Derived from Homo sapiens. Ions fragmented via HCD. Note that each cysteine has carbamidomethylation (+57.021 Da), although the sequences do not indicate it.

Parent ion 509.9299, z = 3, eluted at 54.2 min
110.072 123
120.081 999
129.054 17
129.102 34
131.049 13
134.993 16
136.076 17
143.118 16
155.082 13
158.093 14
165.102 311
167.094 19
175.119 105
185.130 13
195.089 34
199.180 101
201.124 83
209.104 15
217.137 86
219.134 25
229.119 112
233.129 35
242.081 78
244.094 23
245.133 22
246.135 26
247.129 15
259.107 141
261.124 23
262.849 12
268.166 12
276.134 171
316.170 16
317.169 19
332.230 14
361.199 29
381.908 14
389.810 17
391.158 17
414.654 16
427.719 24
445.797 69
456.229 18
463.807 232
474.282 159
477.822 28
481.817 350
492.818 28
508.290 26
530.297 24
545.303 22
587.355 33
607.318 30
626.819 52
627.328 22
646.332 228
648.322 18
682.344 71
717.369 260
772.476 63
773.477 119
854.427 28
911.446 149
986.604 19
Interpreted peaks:
y1 175.12
y2 361.20
y3 474.28
y5 646.33
y6 717.37
y7 854.43
y7++ 427.72
y8 911.45
y8++ 456.23
y11++ 626.82
b2 276.13
b3 391.16
y1-NH3 158.09
y12-NH3++ 682.34
b2-NH3 259.11
GH-CO internal 167.09
GH internal 195.09
DL-CO internal 201.12
HA internal 209.10
DL internal 229.12
QD internal 244.09
immonium H 110.07
immonium F 120.08
Leading candidate: FQDLLGHAGDLWR, probability 0.99
Mods: none; Calculated mass: 1526.7630 Da; Mass error: +3.2 ppm; Intensity explained: 58%; Bonds covered: 9 of 12; Taxon: Homo sapiens; Residues whose order the peaks leave open: F1-Q2, G9-D10